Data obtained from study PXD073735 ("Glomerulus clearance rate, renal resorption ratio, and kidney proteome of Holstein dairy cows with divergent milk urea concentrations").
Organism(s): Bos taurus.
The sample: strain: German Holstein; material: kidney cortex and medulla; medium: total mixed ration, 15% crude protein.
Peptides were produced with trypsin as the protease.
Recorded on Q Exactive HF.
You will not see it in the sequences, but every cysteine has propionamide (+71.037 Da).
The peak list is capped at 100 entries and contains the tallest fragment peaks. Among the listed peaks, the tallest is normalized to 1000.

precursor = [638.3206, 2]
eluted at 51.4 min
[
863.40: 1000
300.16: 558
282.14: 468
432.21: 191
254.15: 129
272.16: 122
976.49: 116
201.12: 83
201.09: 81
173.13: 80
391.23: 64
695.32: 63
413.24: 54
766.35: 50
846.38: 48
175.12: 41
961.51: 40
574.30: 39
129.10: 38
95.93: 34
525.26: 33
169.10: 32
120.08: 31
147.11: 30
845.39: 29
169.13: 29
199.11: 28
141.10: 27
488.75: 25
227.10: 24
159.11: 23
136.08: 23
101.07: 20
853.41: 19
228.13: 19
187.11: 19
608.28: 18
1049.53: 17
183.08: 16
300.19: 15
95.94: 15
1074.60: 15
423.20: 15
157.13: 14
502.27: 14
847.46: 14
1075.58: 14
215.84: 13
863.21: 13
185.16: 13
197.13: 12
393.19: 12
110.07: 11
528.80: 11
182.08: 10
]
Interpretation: (ac)-ASVLPASNTSMR - 0.99
PTMs: acetylation on the N-terminus
Theoretical neutral mass: 1274.6289 Da
Matched intensity: 76%
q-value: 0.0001
Explained peaks: y1 175.12, y3 393.19, y5 608.28, y6 695.32, y7 766.35, y8 863.40, y8 2+ 432.21, y9 976.49, y9 2+ 488.75, b2 201.09, b3 300.16, b4 413.24, y8-H2O 845.39, y8-NH3 846.38, y8-H2O 2+ 423.20, b2-H2O 183.08, b3-H2O 282.14, a3 272.16, internal-PA-CO 141.10, internal-SV-CO 159.11, internal-PA 169.10, internal-SV 187.11